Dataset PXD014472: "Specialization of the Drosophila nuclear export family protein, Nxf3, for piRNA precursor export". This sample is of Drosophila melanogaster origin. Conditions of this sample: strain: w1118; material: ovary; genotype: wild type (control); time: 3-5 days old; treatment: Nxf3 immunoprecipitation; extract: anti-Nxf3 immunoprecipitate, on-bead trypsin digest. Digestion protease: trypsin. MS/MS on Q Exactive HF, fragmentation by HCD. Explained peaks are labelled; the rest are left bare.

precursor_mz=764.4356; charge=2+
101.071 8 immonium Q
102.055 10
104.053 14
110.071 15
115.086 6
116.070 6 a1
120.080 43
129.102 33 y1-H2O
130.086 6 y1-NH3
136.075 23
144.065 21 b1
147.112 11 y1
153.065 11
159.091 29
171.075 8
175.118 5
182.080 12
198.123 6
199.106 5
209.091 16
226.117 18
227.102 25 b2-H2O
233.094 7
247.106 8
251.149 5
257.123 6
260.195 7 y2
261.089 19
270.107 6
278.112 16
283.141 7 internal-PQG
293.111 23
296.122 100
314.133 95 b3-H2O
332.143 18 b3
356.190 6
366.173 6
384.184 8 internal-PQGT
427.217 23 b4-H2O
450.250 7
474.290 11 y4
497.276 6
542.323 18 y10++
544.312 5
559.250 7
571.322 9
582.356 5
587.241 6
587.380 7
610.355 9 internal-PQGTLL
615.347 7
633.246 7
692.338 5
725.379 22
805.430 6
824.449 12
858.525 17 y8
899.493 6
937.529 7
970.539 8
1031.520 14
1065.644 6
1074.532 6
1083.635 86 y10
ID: (ac)-TTSIPQGTLLDVLK, 0.99
Mods: acetylation on the N-terminus
Chemical formula: C68H118N16O23
Calculated monoisotopic mass: 1526.8556 Da
Precursor error: +0.7 ppm
Bonds covered: 7 of 13
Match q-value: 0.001
Precursor neutral mass: 1526.857 Da
Residues the ladder does not order: T2-S3, P5-Q6, G7-L10, D11-V12